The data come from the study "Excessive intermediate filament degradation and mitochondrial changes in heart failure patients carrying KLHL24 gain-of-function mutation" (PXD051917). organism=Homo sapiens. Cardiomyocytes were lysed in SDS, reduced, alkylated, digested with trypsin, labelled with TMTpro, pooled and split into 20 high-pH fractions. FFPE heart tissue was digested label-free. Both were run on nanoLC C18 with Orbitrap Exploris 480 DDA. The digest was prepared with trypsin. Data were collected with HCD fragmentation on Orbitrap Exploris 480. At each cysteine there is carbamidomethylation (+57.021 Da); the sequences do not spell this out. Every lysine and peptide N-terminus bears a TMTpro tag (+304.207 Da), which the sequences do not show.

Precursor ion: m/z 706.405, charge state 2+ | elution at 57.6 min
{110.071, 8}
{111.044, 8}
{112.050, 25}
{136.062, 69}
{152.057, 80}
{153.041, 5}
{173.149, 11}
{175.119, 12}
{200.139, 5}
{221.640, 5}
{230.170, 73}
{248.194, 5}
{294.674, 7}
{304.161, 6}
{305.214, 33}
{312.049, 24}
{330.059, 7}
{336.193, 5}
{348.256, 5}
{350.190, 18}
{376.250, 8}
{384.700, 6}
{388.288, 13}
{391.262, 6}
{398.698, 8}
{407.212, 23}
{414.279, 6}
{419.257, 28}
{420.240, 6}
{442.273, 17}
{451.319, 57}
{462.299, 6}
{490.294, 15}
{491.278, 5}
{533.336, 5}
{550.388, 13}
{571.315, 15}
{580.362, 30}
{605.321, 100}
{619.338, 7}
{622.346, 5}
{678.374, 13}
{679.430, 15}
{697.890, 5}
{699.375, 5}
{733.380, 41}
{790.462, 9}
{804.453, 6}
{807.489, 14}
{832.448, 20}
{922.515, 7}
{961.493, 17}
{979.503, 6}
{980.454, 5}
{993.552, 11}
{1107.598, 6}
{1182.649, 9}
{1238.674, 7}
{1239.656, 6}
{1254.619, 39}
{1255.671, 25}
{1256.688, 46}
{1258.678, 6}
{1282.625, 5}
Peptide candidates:
  NADQVEK (99%)
Modifications: only the fixed ones
Monoisotopic mass: 1410.7964 Da
Backbone bonds with an ion: 6 of 6
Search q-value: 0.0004
From protein: Periplakin (PPL, O60437)
Position in protein: 37-43
Measured neutral mass: 1410.795 Da
Residues whose order the peaks leave open: none
Ions assigned: 305.214: tag ion, 391.262: a1+, 419.257: b1+, 451.319: y1+, 462.299: a2+, 490.294: b2+, 580.362: y2+, 605.321: b3+, 679.430: y3+, 697.890: precursor-NH3++, 733.380: b4+, 790.462: y4-NH3+, 804.453: a5+, 807.489: y4+, 832.448: b5+, 922.515: y5+, 961.493: b6+, 993.552: y6+